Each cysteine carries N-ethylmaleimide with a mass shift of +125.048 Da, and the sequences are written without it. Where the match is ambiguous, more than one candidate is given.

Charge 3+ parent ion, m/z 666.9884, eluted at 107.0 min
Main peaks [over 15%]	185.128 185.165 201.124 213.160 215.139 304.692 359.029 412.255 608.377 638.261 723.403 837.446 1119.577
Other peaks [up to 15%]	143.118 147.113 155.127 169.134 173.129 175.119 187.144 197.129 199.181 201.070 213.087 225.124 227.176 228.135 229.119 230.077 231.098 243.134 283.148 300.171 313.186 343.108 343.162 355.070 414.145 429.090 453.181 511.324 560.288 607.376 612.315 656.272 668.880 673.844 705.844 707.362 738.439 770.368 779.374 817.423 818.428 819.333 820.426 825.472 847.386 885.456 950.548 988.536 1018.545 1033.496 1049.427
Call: EICNAYTELNDPVVQR(+10)
Confidence in the match: 0.99
PTMs: a heavy SILAC label on R16
Elemental formula: C79[13C]6H133N19[15N]4O30S
Backbone bonds with an ion: 11 of 15
Fragment matches: 185.128 = y1 +R(+10), 313.186 = y2 +Q, 412.255 = y3 +V, 511.324 = y4 +V, 608.377 = y5 +P, 304.692 = y5^2+, 723.403 = y6 +D, 837.446 = y7 +N, 243.134 = b2 +EI, 656.272 = b5 +CNA, 819.333 = b6 +Y, 1049.427 = b8 +TE, 820.426 = y7-NH3, 225.124 = b2-H2O, 453.181 = b3-H2O, 638.261 = b5-H2O, 215.139 = a2, 169.134 = internal PV-CO, 197.129 = internal PV, 213.087 = internal DP, 228.135 = internal LN, 230.077 = internal ND, 231.098 = internal TE, 343.108 = internal CN, 343.162 = internal LND, 414.145 = internal CNA

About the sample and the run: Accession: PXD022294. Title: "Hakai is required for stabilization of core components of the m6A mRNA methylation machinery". The sample originates from Drosophila melanogaster. Recorded for this sample: strain: S2R+; material: cells; silac mix: Hakai knockdown (heavy) vs lacZ control knockdown (light), forward. The proteins were cleaved with trypsin. MS instrument: Q Exactive Plus | fragmentation: HCD.